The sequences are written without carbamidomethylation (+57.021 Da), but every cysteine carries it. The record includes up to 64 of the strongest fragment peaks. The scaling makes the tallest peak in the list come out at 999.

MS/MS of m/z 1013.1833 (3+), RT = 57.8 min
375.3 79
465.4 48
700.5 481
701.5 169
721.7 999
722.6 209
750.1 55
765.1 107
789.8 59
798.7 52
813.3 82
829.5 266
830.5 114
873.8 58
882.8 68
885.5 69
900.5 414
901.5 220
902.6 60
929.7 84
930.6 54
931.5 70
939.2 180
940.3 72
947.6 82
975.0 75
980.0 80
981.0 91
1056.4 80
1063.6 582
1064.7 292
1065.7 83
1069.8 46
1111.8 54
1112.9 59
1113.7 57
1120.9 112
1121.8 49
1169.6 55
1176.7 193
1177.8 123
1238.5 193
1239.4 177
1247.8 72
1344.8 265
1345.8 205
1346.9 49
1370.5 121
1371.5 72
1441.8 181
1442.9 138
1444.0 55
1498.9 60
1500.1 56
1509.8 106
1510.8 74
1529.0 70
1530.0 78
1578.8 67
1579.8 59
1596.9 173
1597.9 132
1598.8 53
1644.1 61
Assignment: GKLPS[Phospho]PPGPQELLDSPPALYAEPLDSLR
Probability correct: 98%
Other candidates: none in contention
Modifications: phosphorylation on S5; Chemical formula: C134H214N33O45P; Source protein: Docking protein 1 (DOK1, Q99704); Taxon: Homo sapiens
What each peak is:
375.3 79 y3
465.4 48 b5-H3PO4
700.5 481 y6
701.5 169 y6 iso1
721.7 999 y13++
722.6 209 ?
750.1 55 b15-H3PO4++
765.1 107 y14++
789.8 59 ?
798.7 52 b16-H3PO4++
813.3 82 ?
829.5 266 y7
830.5 114 y7 iso1
873.8 58 ?
882.8 68 b18-H3PO4++
885.5 69 ?
900.5 414 y8
901.5 220 y8 iso1
902.6 60 ?
929.7 84 ?
930.6 54 ?
931.5 70 b18++
939.2 180 b19-H3PO4++
940.3 72 ?
947.6 82 ?
975.0 75 ?
980.0 80 ?
981.0 91 prec-H3PO4+++
1056.4 80 b21-H3PO4++
1063.6 582 y9
1064.7 292 y9 iso1
1065.7 83 ?
1069.8 46 b20++
1111.8 54 ?
1112.9 59 y20++
1113.7 57 ?
1120.9 112 b22-H3PO4++
1121.8 49 ?
1169.6 55 ?
1176.7 193 y10
1177.8 123 y10 iso1
1238.5 193 y23++
1239.4 177 ?
1247.8 72 y11
1344.8 265 y12
1345.8 205 y12 iso1
1346.9 49 ?
1370.5 121 y25++
1371.5 72 ?
1441.8 181 y13
1442.9 138 y13 iso1
1444.0 55 ?
1498.9 60 b15-H3PO4
1500.1 56 b15-H3PO4 iso1
1509.8 106 b14
1510.8 74 ?
1529.0 70 y14
1530.0 78 y14 iso1
1578.8 67 b15-H2O
1579.8 59 ?
1596.9 173 b15
1597.9 132 b15 iso1
1598.8 53 ?
1644.1 61 ?

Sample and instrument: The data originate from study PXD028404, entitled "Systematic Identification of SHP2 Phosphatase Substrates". organism=Homo sapiens. Experimental condition: strain: HEK293 SHP2 knockout; material: cells; genotype: SHP2 C459S/D425A substrate-trapping mutant; treatment: EGF. The proteins underwent trypsin digestion. Spectra were acquired by CID fragmentation; the instrument was LTQ Orbitrap Velos. The fragment scans are low resolution (about ±0.5 m/z).